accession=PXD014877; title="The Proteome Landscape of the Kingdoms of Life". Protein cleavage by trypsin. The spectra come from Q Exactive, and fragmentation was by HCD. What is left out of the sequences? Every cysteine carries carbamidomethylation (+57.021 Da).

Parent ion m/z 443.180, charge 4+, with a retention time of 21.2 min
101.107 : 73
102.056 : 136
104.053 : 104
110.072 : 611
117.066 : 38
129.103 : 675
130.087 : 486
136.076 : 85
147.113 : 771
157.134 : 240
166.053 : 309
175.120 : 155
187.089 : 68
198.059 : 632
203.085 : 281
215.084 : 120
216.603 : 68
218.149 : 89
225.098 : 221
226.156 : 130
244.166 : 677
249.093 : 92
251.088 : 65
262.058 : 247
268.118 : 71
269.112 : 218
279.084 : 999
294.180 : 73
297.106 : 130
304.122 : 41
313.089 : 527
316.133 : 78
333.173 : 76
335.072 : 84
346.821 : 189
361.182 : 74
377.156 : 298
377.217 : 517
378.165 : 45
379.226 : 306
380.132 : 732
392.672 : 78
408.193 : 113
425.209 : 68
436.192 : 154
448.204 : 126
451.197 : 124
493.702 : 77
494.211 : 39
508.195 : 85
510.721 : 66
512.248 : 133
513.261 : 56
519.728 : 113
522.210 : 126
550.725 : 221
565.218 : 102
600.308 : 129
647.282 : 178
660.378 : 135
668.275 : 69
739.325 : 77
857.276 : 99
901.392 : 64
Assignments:
- y1 +K, 147.113
- y2 +P, 244.166
- y6, 647.282
- y7²⁺ +H, 392.672
- y8²⁺ +S, 436.192
- y9²⁺ +D, 493.702
- y10²⁺ +G, 522.210
- y11²⁺ +G, 550.725
- y1-H2O, 129.103
- y1-NH3, 130.087
- y2-H2O, 226.156
- b3-H2O, 377.156
- b4-H2O, 508.195
- b5-H2O, 565.218
- a1, 102.056
- immonium K, 101.107
- immonium M, 104.053
- immonium H, 110.072
Sequence: EQHMGSGGDSHGCGEPK, 0.99
Mods: only the fixed ones
Cleavages seen: 8 of 16
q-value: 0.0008
Source protein: Mini-chromosome maintenance complex-binding protein (MCMBP, Q5ZJV4)
Organism: Gallus gallus
Neutral mass: 1768.691 Da